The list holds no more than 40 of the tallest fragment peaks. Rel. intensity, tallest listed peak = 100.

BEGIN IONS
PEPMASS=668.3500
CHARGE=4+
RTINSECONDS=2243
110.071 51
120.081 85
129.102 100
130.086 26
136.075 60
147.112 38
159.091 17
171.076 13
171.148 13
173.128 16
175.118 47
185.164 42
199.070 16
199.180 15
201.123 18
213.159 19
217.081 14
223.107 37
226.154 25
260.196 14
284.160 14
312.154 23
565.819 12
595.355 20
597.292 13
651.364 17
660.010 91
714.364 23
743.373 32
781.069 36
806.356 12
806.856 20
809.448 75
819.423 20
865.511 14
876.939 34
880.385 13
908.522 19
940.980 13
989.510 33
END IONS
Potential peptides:
* ESILSYPKDFTC[Carbamidomethyl]VHQALKGFTTK (confidence 0.90)
Formula: C121H188N30O36S
Calculated mass: 2669.3523 Da
Cleavages seen: 11 of 22
Protein match: Plasma protease C1 inhibitor (SERPING1, P05155)
Taxon: Homo sapiens
Order taken from the database: E1-S2, F10-V13, H14-Q15, A16-T22
Peak assignments:
| m/z | ion |
|---|---|
| 129.102 | y1-18 |
| 660.010 | y17^3+ |
| 120.081 | imm F |
| 136.075 | imm Y |
| 110.071 | imm H |
| 147.112 | y1 |
| 781.069 | y20^3+ |
| 876.939 | y15^2+ |
| 989.510 | y17^2+ |
| 743.373 | y19^3+ |
| 130.086 | y1-17 |
| 226.154 | int PK |
| 714.364 | y18^3+ |
| 312.154 | b3-18 |
| 819.423 | y14^2+ |
| 201.123 | int SI |
| 173.128 | int SI-28 |
| 199.070 | b2-18 |
| 865.511 | y8 |
| 217.081 | b2 |
| 940.980 | y16^2+ |
| 565.819 | y10^2+ |

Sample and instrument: The sample is from Homo sapiens. Sample conditions: material: urine; clinical group: healthy; extract: protein fraction (ultrafiltration retentate, digested); fraction: fraction 7-9; method: LC-MS/MS, Q Exactive. These are HCD spectra.